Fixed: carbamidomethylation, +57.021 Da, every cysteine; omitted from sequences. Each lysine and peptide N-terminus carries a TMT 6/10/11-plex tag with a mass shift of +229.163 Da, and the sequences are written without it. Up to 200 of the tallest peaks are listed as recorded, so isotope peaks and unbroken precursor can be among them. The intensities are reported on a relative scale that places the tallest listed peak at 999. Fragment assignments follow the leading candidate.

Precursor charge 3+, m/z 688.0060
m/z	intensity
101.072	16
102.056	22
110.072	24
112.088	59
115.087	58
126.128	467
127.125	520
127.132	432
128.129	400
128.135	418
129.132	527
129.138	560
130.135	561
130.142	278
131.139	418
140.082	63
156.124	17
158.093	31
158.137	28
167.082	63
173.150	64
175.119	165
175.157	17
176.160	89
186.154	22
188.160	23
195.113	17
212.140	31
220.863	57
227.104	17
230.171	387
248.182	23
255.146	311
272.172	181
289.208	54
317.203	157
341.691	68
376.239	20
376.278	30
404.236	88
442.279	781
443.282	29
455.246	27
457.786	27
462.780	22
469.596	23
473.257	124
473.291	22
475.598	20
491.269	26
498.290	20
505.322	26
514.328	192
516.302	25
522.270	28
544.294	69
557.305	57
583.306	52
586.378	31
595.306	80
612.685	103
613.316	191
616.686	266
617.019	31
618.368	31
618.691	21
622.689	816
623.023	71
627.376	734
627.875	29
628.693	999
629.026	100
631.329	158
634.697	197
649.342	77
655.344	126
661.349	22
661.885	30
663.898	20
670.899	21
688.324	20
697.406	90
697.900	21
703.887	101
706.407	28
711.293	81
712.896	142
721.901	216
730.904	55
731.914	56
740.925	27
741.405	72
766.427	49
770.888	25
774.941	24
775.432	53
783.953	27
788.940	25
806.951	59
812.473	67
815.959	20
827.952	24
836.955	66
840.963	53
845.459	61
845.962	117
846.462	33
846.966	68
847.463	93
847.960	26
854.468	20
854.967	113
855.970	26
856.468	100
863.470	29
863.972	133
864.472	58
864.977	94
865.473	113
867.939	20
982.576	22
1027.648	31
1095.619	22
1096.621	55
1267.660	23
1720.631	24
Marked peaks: imm(E) (102.06), imm(R-NH3) (112.09), reporter (126.13), reporter (127.13), reporter (127.13), reporter (128.13), reporter (128.14), reporter (129.13), reporter (129.14), reporter (130.14), reporter (130.14), reporter (131.14), y1-NH3 (158.09), y1 (175.12), tag ion (230.17), y2-NH3 (255.15), y2 (272.17), a1 (289.21), b1 (317.20), a2 (376.24), b2 (404.24), y4 (442.28), y4 13C (443.28), y6++ (457.79), b3-H3PO4 (473.26), y7-H2O++ (505.32), y7++ (514.33), b4-H3PO4 (544.29), y5 (557.31), LKD internal (586.38), y9-H2O++ (618.37), y9++ (627.38), y9++ 13C (627.88), p-H3PO4+++ (655.34), y10-H3PO4++ (661.89), y11-H3PO4++ (697.41), b5-H3PO4 (711.29), PELKD internal (812.47), y7 (1027.65)
Peptide candidates: {"SSS[Phospho]AS[Phospho]PELKDGLPR": 0.90, "SS[Phospho]SAS[Phospho]PELKDGLPR": 0.05}
Too few site-determining ions to place the modification firmly.
Modified residues: phosphorylation on S3 and phosphorylation on S5; Matched intensity: 57%; Bonds covered: 9 of 13; Source protein: Serine/arginine repetitive matrix protein 2 (Srrm2, Q8BTI8); Organism: Mus musculus; Measured neutral mass: 2060.996 Da

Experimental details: Organism of origin: Mus musculus. Sample conditions: method: TMT labelled, phosphopeptide enrichment, LC-MS/MS. Enzyme: trypsin. Peptide fragmentation: HCD.